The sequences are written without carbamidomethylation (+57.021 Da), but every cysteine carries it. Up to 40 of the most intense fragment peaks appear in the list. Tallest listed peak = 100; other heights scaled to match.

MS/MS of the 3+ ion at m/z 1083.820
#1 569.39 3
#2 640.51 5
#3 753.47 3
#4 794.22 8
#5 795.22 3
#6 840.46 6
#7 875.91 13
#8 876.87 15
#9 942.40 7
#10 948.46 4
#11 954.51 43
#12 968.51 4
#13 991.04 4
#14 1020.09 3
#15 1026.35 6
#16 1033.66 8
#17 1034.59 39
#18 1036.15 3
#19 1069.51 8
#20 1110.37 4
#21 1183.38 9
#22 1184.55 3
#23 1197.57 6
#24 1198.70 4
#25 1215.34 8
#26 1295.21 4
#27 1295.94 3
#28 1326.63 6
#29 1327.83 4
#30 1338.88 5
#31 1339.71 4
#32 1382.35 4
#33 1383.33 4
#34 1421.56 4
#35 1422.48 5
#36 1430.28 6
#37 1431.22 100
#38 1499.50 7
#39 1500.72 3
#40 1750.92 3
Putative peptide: SSSQPSSCCSDPSK[Label:2H(4)]PGGNVEGATQSLAEQMR[Label:13C(6)]
Confidence: secure
Other candidates: none
PTMs: a SILAC label on K14 and a heavy SILAC label on R31; Explained intensity: 36%; Bonds covered: 14 of 30; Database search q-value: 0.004; From protein: Sequestosome-1 (SQSTM1, Q13501); Taxon: Homo sapiens; Neutral mass: 3248.438 Da; Residues the ladder does not order: S1-Q4, C9-D11, P12-K14, P15-V19, G21-A22, L26-A27, E28-R31
Ion assignments: 569.39 = y4+ | 753.47 = y6+ | 840.46 = y7+ | 968.51 = y8+ | 1069.51 = y9+ | 1197.57 = y11+ | 1326.63 = y12+ | 1750.92 = y17+ | 875.91 = y17++ | 1215.34 = y23++ | 1295.21 = y24++ | 1338.88 = y25++ | 1382.35 = y26++ | 954.51 = y27+++ | 1183.38 = b11+ | 1499.50 = b14+ | 1184.55 = b11+ isotope | 1198.70 = y11+ isotope

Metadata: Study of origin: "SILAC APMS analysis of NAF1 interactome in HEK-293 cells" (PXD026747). This sample is of Homo sapiens origin. Affinity purification of GFP-tagged H/ACA RNP proteins (NAF1, NHP2, GAR1) from inducible HEK293 cells with SILAC labelling against control cells without the tagged protein. The aim is to map the interactome and the assembly intermediates of box H/ACA RNPs. The enzyme used for digestion was trypsin. Tandem mass spectra were obtained on LTQ Orbitrap Elite. Fragment m/z values are accurate only to about 0.5.